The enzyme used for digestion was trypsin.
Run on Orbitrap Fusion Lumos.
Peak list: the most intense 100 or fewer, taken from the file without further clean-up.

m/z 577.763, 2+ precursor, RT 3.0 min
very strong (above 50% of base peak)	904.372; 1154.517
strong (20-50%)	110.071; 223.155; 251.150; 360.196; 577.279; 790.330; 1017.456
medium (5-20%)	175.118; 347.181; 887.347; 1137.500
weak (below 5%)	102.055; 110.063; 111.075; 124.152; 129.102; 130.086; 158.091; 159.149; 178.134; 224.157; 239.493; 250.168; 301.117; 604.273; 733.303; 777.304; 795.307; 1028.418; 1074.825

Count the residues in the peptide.
Peptide length = 11 residues.

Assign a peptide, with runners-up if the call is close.
HLNGEEDAGGR 99%

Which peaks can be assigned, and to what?
904.37 y9
1154.52 prec
110.07 imm H
251.15 b2
223.16 a2
1017.46 y10
790.33 y8
360.20 y4
887.35 y9-NH3
347.18 b3-H2O
175.12 y1
224.16 a2 M+1
733.30 y7
111.08 imm H M+1
158.09 y1-NH3
102.06 imm E